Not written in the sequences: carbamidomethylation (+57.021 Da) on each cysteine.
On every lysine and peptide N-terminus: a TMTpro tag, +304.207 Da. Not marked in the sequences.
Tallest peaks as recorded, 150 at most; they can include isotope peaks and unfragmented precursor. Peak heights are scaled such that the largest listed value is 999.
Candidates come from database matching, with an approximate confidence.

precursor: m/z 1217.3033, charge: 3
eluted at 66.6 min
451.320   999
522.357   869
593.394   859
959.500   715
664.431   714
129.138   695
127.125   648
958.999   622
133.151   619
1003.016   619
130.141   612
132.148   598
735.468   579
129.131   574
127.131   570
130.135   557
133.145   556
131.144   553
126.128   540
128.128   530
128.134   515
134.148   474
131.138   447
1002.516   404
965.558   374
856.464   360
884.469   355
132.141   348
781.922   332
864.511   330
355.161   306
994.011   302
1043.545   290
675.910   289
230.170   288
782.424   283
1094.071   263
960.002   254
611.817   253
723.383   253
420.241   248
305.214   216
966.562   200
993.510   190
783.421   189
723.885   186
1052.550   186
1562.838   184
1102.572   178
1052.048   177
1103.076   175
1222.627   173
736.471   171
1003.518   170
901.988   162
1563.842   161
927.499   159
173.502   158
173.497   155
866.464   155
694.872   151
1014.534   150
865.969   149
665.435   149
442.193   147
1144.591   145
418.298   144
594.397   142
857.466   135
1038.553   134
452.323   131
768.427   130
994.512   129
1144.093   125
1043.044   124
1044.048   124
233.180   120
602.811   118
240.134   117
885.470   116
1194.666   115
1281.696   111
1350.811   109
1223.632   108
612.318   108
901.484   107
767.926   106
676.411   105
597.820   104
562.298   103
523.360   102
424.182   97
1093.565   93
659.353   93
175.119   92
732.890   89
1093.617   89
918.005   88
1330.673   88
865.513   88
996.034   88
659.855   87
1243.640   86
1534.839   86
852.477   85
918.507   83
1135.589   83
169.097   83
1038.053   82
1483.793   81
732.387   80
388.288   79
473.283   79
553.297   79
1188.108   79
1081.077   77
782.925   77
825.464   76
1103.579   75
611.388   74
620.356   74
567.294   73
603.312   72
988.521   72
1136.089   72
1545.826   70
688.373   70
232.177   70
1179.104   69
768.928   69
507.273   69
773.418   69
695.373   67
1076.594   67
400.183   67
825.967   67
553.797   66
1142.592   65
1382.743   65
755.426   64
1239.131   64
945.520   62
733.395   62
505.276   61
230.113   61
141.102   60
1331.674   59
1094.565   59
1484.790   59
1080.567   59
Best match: DSLYTSM[Oxidation]PALAGVPAADSVTTSTQTEAAAAK
Estimated confidence: 90%
Modifications: oxidation on M7
Chemical formula: C144[13C]14H259N35[15N]4O56S
Monoisotopic mass: 3648.8690 Da
Share of listed intensity explained: 55%
Backbone bonds with an ion: 16 of 30
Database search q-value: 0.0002
Order not shown by the fragments: Y4-T5, S6-V19
Ions assigned: 451.320 y1; 522.357 y2; 593.394 y3; 664.431 y4; 129.138 reporter; 127.125 reporter; 133.151 reporter; 130.141 reporter; 132.148 reporter; 735.468 y5; 129.131 reporter; 127.131 reporter; 130.135 reporter; 133.145 reporter; 131.144 reporter; 126.128 reporter; 128.128 reporter; 128.134 reporter; 134.148 reporter; 131.138 reporter; 965.558 y7; 884.469 b5; 132.141 reporter; 864.511 y6; 355.161 PAAD internal; 420.241 b1; 305.214 tag ion; 966.562 y7 13C; 1562.838 b13-CH4SO; 1222.627 b9-CH4SO; 736.471 y5 13C; 1563.842 b13-CH4SO 13C; 665.435 y4 13C; 442.193 PAADS internal; 594.397 y3 13C; 452.323 y1 13C; 240.134 PAA internal; 885.470 b5 13C; 1194.666 y9; 1281.696 y10; 1223.632 b9-CH4SO 13C; 523.360 y2 13C; 1093.617 y8; 865.513 y6 13C; 1483.793 y12; 620.356 b3; 507.273 b2; 1076.594 y8-NH3; 1382.743 y11; 1484.790 y12 13C
Likely interfering peptide: KLELEEPDSANSSFYSTQSAPASQANLR, 3+, precursor 1216.96. Ions: 175.119 y1; 473.283 y4; 688.373 y6; 856.464 y8; 927.499 y9; 1014.534 y10; 1142.592 y11; 1243.640 y12; 1330.673 y13; 1350.811 b6

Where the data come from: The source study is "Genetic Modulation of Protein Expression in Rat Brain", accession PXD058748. Organism of origin: Rattus norvegicus. Experimental condition: material: whole brain. The digest was prepared with trypsin. The spectra come from Orbitrap Fusion, and fragmentation was by HCD.